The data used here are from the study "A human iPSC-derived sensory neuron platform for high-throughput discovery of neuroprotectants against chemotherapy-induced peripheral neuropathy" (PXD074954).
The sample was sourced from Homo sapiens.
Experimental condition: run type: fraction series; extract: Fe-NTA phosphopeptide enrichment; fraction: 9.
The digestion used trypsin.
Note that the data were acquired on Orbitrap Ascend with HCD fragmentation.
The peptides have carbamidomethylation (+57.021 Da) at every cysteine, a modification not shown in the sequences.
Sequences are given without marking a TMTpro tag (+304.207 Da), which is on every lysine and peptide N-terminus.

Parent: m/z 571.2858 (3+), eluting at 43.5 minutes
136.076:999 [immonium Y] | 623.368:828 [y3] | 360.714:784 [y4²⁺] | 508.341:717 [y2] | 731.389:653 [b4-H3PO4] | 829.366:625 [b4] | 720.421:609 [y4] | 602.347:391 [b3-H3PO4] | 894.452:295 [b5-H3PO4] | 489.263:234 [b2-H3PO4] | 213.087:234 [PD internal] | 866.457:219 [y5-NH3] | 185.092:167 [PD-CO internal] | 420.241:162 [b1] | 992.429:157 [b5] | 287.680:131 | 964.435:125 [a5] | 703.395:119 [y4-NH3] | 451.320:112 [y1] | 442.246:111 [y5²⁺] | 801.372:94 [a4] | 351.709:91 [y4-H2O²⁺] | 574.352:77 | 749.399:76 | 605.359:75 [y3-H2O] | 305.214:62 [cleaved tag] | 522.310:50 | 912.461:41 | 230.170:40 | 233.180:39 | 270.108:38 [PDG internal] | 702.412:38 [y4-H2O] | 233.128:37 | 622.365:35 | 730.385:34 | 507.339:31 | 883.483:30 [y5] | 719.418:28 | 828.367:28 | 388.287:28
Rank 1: DS[+79.9663]LEYPDGK, 99%
Modified residues: phosphorylation on S2
Molecular formula: C60[13C]14H117N12[15N]4O27P
Theoretical neutral mass: 1710.8363 Da
Backbone bonds with an ion: 6 of 8
From protein: Synapse differentiation-inducing gene protein 1 (SYNDIG1, Q9H7V2)
Position in protein: 124-132
Taxon: Homo sapiens
Neutral mass: 1710.836 Da
Order not fixed by the main ion series: S2-E4